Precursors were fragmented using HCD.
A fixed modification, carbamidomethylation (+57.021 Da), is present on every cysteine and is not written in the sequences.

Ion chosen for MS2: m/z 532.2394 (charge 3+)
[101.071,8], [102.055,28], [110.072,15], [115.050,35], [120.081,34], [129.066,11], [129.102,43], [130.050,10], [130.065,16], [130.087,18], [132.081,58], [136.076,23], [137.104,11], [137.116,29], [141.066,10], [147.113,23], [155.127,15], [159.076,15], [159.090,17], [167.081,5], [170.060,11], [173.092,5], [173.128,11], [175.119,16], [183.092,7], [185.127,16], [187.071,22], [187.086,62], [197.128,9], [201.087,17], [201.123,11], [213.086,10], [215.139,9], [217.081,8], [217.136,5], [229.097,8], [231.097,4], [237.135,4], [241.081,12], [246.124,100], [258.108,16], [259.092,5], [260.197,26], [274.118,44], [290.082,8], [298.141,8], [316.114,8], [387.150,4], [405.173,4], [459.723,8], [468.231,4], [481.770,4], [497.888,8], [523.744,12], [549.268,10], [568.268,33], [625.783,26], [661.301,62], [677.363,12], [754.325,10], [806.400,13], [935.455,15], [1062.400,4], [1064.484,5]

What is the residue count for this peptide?
13 amino acid residues.

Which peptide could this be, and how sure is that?
1. SWADAEEEKCELK | secure, 99%

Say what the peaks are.
imm. E 102.055
y1-H2O 129.102
y1-NH3 130.087
y1 147.113
imm. W 159.090
a2 246.124
int(ADA) 258.108
y2 260.197
b2 274.118
int(DAE) 316.114
int(ADAE) 387.150
y7^2 468.231
y8-H2O^2 523.744
y4 549.268
y9^2 568.268
y10^2 625.783
y11^2 661.301
y5 677.363
y6 806.400
y7 935.455
y8 1064.484

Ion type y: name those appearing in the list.
y1, y2, y4, y5, y6, y7, y8, y9, y10 and y11.

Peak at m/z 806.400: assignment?
Ion: y6. m/z: 806.400. Corresponds to the last 6 residues (EKCELK), charge 1+.

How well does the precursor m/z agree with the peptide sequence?
The m/z calculates to 532.2400, so the error is -1.1 ppm.